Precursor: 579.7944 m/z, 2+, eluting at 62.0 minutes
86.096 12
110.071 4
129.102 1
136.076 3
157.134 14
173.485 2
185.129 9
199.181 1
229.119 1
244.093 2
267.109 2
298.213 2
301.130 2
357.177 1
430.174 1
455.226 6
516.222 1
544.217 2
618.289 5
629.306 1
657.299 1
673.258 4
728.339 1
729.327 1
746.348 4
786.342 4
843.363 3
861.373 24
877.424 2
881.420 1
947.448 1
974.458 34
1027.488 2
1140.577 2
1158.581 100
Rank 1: ALIDQYHEGL - almost certain, 99%
PTMs: none
Elemental formula: C52H79N13O17
Error: +2.2 ppm
Protein match: Retrotransposon-derived protein PEG10 (PEG10, Q86TG7)
Residues: 201-210
Organism: Homo sapiens
Precursor neutral mass: 1157.574 Da
Order not fixed by the main ion series: A1-L2, H7-G9
What each peak is: y4 at 455.23, y5 at 618.29, y6 at 746.35, y7 at 861.37, y8 at 974.46, b2 at 185.13, b3 at 298.21, b9 at 1027.49, y6-H2O at 728.34, y6-NH3 at 729.33, y7-H2O at 843.36, a2 at 157.13, prec at 1158.58, ID internal at 229.12, DQ internal at 244.09, HE internal at 267.11, YH internal at 301.13, IDQ internal at 357.18, YHE internal at 430.17, DQYH internal at 544.22, imm L/I at 86.10, imm H at 110.07, imm Y at 136.08

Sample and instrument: Biological source: Homo sapiens. Experimental condition: run type: fraction series; strain: SK-N-MC expressing HLA-A*02:01; material: cells; health: Ewing sarcoma; treatment: untreated; extract: HLA class I peptides (bb7.2 immunoprecipitation); fraction: 10. Proteolytic digestion was not part of the sample preparation. The instrument in this experiment was Orbitrap Fusion.